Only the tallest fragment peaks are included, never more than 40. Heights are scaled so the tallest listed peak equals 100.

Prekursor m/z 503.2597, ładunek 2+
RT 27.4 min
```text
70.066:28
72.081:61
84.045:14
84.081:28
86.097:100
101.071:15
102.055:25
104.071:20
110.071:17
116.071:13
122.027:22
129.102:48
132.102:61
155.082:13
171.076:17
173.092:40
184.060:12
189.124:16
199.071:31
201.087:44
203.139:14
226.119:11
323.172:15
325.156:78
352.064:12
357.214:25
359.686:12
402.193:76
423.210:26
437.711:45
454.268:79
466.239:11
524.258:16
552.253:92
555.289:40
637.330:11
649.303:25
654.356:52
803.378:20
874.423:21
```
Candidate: REHEPPGAL - 0.99
Molecular formula: C43H68N14O14; Calculated monoisotopic mass: 1004.5039 Da; Mass error: +0.9 ppm; Explained intensity: 61%; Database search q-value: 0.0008; Protein: Transforming growth factor beta activator LRRC33 (NRROS, Q86YC3); Residues: 370-378
Fragment assignments:
```text
70.066:28 = immonium P
72.081:61 = ?
84.045:14 = immonium E-H2O
84.081:28 = ?
86.097:100 = immonium L/I
101.071:15 = ?
102.055:25 = immonium E
104.071:20 = ?
110.071:17 = immonium H
116.071:13 = ?
122.027:22 = ?
129.102:48 = ?
132.102:61 = y1
155.082:13 = internal-PG
171.076:17 = ?
173.092:40 = ?
184.060:12 = ?
189.124:16 = ?
199.071:31 = ?
201.087:44 = ?
203.139:14 = y2
226.119:11 = internal-PGA
323.172:15 = internal-PPGA
325.156:78 = b5 2+
352.064:12 = ?
357.214:25 = y4
359.686:12 = ?
402.193:76 = b7 2+
423.210:26 = b3
437.711:45 = b8 2+
454.268:79 = y5
466.239:11 = ?
524.258:16 = a4
552.253:92 = b4
555.289:40 = ?
637.330:11 = ?
649.303:25 = b5
654.356:52 = ?
803.378:20 = b7
874.423:21 = b8
```

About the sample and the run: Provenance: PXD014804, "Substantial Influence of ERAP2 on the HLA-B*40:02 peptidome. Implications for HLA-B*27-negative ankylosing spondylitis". Sample species: Homo sapiens. Sample details: strain: HMy2.C1R transfected with HLA-B*40:02; material: B lymphoblastoid cells; extract: HLA class I-bound peptides (W6/32 immunoaffinity, acid elution). Digestion enzyme: none used. How were the spectra acquired? On Q Exactive, using HCD.